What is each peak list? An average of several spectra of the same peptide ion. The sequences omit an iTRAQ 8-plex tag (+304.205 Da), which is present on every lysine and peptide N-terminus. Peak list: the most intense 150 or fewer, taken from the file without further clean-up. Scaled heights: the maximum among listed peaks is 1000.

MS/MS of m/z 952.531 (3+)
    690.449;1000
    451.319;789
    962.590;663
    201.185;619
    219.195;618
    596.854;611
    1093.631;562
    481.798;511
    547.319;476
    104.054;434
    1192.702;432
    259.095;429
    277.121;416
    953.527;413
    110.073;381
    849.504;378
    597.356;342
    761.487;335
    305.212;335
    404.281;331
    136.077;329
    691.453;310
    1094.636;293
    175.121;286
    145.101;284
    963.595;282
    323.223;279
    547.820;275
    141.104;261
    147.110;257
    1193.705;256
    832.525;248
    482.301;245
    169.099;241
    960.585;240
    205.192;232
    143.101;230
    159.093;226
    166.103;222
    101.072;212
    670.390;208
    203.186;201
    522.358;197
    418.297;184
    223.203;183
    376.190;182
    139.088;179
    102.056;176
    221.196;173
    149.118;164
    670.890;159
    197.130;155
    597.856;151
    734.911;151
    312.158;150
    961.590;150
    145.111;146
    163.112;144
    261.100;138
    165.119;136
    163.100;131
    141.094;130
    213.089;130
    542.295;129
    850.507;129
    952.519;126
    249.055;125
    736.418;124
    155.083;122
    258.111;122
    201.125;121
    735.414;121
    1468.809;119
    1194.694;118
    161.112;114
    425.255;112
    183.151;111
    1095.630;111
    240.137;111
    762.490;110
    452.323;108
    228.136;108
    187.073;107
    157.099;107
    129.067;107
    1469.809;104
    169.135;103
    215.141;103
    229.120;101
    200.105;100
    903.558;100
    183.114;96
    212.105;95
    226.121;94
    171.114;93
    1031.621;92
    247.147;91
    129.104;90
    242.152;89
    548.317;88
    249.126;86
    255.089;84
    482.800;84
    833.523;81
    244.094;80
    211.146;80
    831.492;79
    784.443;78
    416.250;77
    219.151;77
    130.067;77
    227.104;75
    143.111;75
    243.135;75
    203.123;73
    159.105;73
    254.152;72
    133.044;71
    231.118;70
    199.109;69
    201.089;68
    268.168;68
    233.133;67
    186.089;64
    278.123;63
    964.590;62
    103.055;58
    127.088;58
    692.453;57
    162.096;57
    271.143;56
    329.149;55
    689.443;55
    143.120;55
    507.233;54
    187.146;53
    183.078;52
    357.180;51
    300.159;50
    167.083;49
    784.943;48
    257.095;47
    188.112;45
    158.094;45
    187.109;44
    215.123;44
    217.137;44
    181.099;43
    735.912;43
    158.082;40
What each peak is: E immonium 102.056, M immonium 104.054, internal AGA 200.105, internal VAG 228.136, internal AAP 240.137, internal AGE 258.111, internal AGAA 271.143, internal EVA 300.159, intact tag 305.212, internal AGEA 329.149, internal EVAG 357.180, internal VFE 376.190, b1 404.281, y1 451.319, y1 isotope 452.323, internal MVFE 507.233, y2 522.358, y4 690.449, y4 isotope 691.453, y4 2nd isotope 692.453, b5 736.418, y5 761.487, y5 isotope 762.490, b6-H2O 831.492, y6 832.525, y6 isotope 833.523, b6 849.504, b6 isotope 850.507, y7 903.558, y8 960.585, y8 isotope 961.590, b7 962.590, b7 isotope 963.595, b7 2nd isotope 964.590, y9 1031.621, b8 1093.631, b8 isotope 1094.636, b8 2nd isotope 1095.630, b9 1192.702, b9 isotope 1193.705, b9 2nd isotope 1194.694, b11 1468.809, b11 isotope 1469.809
Candidates: {"VSTGSLIMVFEVAGEAGAAAPAAK": 0.99}
Calculated monoisotopic mass: 2854.5724 Da
Intensity explained: 37%
Cleavages seen: 15 of 23
Taxon: Escherichia coli
Order not fixed by the main ion series: S2-S5, F10-E11, V12-E15, P21-A22

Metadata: The sample analysed here came from Escherichia coli. Frag. method: HCD.